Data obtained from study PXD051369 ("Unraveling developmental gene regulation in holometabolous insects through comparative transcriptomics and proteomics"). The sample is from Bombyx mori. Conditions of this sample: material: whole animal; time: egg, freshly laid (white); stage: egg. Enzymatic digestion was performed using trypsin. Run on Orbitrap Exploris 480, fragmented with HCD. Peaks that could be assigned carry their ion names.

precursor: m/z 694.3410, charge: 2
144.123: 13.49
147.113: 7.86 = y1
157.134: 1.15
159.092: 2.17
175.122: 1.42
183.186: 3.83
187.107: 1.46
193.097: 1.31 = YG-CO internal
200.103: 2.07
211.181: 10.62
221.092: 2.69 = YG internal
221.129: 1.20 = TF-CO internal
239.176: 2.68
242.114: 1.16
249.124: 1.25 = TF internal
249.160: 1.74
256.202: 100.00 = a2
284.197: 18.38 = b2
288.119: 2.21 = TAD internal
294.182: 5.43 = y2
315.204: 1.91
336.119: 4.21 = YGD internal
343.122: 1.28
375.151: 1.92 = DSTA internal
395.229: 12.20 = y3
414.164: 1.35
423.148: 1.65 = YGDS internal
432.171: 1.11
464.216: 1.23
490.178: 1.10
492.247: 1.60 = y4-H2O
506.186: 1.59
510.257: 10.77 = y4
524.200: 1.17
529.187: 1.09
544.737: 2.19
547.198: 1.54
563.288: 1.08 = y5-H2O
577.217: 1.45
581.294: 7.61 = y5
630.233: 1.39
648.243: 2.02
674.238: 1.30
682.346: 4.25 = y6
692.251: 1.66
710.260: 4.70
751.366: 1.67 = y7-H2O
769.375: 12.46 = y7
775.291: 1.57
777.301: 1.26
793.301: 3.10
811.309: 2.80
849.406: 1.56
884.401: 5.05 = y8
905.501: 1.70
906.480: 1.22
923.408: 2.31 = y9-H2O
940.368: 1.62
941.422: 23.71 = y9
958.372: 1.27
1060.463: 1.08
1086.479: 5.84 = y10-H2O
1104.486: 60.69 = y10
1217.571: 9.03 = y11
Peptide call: (cam)-IIYGDSTADTFK [80%]